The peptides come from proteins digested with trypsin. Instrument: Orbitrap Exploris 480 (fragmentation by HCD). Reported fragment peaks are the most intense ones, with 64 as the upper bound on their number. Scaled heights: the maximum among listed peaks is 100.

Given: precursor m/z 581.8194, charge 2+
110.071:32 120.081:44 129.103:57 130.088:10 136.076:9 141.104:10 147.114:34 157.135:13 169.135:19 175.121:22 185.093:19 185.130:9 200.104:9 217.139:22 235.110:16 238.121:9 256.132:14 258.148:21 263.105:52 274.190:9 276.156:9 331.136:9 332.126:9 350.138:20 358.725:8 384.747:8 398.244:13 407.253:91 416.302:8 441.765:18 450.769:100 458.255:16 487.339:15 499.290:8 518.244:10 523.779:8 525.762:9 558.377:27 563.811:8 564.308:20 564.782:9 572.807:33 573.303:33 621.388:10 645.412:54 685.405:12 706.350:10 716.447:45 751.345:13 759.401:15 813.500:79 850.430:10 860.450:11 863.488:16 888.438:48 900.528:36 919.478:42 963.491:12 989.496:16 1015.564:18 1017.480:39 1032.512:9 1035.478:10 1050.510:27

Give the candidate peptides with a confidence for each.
{"FDSPASAAIRK": "99%"}

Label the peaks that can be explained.
120.081	immonium F
129.103	y_1-18
130.088	y_1-17
147.114	y_1
157.135	internal AI-28
185.093	internal SP
185.130	internal AI
235.110	a_2
238.121	internal SPA-18
256.132	internal SPA
263.105	b_2
332.126	b_3-18
350.138	b_3
358.725	y_7^2
398.244	y_8-18^2
407.253	y_8^2
416.302	y_3
441.765	y_9-18^2
450.769	y_9^2
487.339	y_4
558.377	y_5
572.807	precursor-18^2
573.303	precursor-17^2
645.412	y_6
716.447	y_7
813.500	y_8
900.528	y_9
1015.564	y_10

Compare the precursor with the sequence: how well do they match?
The calculated value is m/z 581.8144, and the resulting error is +8.6 ppm.

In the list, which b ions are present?
b2 and b3.

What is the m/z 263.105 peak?
Ion b_2 is the peak at m/z 263.105: the first 2 residues (FD), charge 1+.